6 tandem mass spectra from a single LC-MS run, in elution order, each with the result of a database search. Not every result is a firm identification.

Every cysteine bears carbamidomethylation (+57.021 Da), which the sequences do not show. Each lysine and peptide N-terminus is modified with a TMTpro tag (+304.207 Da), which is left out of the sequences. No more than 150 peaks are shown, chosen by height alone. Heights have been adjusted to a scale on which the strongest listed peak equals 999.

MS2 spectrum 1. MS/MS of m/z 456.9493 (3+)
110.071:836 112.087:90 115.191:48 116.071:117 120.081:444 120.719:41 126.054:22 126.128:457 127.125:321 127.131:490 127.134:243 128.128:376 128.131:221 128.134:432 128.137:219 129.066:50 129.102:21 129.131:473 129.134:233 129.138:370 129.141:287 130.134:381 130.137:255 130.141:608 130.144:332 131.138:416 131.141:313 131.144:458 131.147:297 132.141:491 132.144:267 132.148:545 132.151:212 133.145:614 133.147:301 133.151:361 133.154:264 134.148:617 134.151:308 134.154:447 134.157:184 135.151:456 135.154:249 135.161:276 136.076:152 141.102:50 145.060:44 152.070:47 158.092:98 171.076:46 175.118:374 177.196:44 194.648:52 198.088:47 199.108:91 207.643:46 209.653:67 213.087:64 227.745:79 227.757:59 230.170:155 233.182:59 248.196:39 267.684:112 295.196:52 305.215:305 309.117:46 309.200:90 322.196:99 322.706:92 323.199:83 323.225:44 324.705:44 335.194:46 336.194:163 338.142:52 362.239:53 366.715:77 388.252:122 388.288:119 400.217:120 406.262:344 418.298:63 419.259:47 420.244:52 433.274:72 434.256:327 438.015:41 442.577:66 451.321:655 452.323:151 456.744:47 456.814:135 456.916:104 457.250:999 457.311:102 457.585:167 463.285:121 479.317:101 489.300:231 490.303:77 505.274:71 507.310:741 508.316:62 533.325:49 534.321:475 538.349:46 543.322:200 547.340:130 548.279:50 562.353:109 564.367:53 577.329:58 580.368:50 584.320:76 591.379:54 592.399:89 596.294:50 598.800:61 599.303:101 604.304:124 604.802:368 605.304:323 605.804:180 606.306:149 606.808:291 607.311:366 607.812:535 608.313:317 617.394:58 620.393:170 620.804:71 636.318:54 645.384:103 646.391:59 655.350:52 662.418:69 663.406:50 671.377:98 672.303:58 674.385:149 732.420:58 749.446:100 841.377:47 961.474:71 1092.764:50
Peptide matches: not identified

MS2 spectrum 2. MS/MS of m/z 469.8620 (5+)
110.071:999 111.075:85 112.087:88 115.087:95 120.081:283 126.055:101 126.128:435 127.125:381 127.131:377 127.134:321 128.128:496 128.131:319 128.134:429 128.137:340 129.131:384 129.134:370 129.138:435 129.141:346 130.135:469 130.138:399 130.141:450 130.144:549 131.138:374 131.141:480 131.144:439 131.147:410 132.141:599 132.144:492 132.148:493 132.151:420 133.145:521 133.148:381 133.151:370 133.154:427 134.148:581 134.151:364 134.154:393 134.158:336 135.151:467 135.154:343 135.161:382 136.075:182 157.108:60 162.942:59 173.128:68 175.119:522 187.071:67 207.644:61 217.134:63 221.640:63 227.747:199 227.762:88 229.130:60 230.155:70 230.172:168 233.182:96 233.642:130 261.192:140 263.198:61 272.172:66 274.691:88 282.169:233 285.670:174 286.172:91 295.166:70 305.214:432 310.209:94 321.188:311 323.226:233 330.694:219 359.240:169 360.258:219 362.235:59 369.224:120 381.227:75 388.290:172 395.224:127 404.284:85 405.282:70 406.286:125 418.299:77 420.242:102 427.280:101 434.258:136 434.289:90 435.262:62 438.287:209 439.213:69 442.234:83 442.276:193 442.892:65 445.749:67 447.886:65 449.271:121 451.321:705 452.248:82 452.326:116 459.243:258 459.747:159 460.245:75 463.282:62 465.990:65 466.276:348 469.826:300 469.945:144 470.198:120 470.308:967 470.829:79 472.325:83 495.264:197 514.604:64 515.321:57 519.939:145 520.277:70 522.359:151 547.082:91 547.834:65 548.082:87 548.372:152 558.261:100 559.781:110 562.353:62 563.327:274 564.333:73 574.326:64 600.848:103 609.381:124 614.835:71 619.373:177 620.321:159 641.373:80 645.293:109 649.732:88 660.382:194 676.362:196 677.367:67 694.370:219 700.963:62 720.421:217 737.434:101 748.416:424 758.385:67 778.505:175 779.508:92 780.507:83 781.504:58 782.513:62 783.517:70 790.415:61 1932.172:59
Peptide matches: no peptide assigned

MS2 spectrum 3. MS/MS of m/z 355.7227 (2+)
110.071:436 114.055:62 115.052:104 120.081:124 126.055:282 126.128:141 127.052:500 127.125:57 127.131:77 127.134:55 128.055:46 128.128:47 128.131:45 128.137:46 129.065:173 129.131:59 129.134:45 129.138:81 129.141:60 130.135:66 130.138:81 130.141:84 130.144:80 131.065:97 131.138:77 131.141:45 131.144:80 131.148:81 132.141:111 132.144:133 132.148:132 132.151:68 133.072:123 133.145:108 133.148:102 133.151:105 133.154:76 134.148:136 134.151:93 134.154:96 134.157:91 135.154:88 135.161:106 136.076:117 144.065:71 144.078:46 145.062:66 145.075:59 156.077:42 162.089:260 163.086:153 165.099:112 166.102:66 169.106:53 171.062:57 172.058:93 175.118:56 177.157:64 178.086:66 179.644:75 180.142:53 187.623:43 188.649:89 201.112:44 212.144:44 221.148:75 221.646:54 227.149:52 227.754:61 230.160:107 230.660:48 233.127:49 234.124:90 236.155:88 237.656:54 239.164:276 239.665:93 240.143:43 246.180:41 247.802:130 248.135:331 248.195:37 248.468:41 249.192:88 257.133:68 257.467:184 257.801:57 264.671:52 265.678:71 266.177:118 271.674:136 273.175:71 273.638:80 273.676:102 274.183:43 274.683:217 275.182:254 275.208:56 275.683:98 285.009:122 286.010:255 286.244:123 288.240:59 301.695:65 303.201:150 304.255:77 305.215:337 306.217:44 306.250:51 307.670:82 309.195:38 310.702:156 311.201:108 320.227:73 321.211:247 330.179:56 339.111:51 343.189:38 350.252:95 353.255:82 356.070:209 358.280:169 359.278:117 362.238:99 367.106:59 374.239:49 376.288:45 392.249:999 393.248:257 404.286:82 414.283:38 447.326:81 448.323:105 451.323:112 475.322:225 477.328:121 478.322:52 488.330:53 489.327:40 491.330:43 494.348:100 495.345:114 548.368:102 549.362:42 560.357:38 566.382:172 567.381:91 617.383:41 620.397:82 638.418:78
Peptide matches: unidentified

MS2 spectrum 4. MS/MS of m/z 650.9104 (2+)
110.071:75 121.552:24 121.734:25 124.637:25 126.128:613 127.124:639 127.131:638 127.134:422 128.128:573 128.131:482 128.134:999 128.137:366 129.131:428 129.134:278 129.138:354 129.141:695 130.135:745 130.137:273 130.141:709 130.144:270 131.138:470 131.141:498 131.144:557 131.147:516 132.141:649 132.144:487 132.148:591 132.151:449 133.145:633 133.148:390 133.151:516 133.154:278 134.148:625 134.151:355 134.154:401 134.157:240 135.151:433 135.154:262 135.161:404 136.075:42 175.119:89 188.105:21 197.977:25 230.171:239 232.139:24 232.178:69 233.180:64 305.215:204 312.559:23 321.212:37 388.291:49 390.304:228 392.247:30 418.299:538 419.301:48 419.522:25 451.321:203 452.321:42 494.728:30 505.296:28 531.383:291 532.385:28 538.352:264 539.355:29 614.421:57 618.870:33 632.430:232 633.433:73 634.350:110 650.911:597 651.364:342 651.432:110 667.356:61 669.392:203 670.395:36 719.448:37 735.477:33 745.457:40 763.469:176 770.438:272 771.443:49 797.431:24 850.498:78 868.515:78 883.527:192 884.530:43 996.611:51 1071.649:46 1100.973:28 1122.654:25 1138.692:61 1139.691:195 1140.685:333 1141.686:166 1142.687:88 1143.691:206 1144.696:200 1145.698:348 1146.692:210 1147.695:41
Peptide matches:
  LITMILHR (0.60)
Explained peaks: 110.07 -> immonium H, 126.13 -> reporter, 127.12 -> reporter, 127.13 -> reporter, 127.13 -> reporter, 128.13 -> reporter, 128.13 -> reporter, 128.13 -> reporter, 128.14 -> reporter, 129.13 -> reporter, 129.13 -> reporter, 129.14 -> reporter, 129.14 -> reporter, 130.14 -> reporter, 130.14 -> reporter, 130.14 -> reporter, 130.14 -> reporter, 131.14 -> reporter, 131.14 -> reporter, 131.14 -> reporter, 131.15 -> reporter, 132.14 -> reporter, 132.14 -> reporter, 132.15 -> reporter, 132.15 -> reporter, 133.15 -> reporter, 133.15 -> reporter, 133.15 -> reporter, 133.15 -> reporter, 134.15 -> reporter, 134.15 -> reporter, 134.15 -> reporter, 134.16 -> reporter, 135.15 -> reporter, 135.15 -> reporter, 135.16 -> reporter, 175.12 -> y1, 305.22 -> intact tag, 390.30 -> a1, 418.30 -> b1, 419.30 -> b1 isotope, 531.38 -> b2, 532.39 -> b2 isotope, 538.35 -> y4, 539.36 -> y4 isotope, 614.42 -> b3-H2O, 632.43 -> b3, 633.43 -> b3 isotope, 650.91 -> precursor 2+, 669.39 -> y5, 670.40 -> y5 isotope, 735.48 -> a4, 745.46 -> b4-H2O, 763.47 -> b4, 770.44 -> y6, 771.44 -> y6 isotope, 883.53 -> y7, 884.53 -> y7 isotope

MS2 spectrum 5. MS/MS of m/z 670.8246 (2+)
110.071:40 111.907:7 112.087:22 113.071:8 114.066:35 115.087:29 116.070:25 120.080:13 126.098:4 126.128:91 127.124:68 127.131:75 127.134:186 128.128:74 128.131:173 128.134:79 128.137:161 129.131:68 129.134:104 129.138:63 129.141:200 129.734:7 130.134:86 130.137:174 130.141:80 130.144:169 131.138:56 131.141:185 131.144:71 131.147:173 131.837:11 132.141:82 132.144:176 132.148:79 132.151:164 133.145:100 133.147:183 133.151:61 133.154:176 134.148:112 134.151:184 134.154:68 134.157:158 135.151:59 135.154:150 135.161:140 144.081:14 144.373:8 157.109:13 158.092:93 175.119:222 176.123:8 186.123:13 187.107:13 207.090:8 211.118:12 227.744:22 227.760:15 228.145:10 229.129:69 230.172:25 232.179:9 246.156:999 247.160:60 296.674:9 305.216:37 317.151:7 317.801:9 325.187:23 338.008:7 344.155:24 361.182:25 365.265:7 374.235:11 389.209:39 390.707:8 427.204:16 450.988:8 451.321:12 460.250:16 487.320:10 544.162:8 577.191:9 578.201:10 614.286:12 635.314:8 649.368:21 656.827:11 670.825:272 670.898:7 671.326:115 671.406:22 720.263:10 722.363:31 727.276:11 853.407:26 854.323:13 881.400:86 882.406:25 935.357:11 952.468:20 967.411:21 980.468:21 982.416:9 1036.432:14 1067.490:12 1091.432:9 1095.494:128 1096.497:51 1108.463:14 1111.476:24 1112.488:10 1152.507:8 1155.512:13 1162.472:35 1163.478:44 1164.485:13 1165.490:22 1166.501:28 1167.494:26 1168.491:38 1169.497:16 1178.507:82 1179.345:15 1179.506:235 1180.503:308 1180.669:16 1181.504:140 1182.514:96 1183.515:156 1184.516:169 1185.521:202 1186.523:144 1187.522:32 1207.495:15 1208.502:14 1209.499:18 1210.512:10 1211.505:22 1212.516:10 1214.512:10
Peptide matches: unknown

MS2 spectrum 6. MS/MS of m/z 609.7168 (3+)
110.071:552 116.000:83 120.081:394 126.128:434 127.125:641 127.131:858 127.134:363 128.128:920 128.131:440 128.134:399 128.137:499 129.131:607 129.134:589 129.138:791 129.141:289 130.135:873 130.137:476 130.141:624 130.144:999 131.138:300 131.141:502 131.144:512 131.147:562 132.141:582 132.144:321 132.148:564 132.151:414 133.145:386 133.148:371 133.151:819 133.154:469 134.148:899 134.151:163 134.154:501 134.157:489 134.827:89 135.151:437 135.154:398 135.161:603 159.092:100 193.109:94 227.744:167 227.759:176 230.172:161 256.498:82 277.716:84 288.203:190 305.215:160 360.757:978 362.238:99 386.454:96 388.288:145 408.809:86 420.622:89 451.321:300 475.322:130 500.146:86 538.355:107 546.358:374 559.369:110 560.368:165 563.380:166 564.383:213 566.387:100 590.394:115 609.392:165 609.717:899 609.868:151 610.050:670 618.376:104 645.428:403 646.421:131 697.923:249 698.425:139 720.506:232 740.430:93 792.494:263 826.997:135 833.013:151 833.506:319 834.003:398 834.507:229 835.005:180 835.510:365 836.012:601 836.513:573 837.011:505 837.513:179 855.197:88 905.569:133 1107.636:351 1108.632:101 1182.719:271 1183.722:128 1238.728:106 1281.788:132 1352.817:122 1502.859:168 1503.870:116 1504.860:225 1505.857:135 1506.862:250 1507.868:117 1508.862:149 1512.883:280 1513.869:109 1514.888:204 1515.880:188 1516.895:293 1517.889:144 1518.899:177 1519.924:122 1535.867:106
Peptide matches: no confident match

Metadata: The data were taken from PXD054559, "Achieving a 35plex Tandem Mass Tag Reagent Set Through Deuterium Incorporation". Sample from Homo sapiens. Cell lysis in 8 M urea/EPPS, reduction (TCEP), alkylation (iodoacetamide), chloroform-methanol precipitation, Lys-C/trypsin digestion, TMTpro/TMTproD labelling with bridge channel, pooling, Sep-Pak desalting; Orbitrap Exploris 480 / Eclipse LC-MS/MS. Recorded for this sample: material: cells. The protease used was trypsin. Fragment ions were generated by HCD.